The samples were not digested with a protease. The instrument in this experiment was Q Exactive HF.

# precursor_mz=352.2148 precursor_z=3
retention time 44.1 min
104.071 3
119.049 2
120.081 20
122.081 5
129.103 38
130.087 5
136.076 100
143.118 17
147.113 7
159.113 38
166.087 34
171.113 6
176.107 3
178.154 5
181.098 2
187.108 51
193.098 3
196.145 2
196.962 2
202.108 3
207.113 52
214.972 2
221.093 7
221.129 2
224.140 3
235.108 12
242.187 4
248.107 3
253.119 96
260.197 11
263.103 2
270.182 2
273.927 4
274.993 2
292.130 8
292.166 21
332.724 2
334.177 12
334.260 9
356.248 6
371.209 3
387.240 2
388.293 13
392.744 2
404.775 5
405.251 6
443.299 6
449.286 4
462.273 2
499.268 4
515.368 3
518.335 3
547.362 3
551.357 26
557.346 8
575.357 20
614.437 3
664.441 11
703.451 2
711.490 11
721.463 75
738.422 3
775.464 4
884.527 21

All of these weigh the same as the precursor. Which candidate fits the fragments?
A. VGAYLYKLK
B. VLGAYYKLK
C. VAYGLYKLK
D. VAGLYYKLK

C
Matched b and y ions per candidate: 6 for A, 5 for B, 10 for C and 6 for D.

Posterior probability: 99%
Fragment ions: 129.10 y1-H2O; 130.09 y1-NH3; 136.08 imm(Y); 143.12 a2; 147.11 y1; 171.11 b2; 242.19 y2-H2O; 260.20 y2; 292.13 internal AYG; 332.72 y5²⁺; 334.18 b3; 388.29 y3; 405.25 internal LYK; 462.27 internal GLYK; 518.34 internal LYKL; 551.36 y4; 664.44 y5; 721.46 y6; 884.53 y7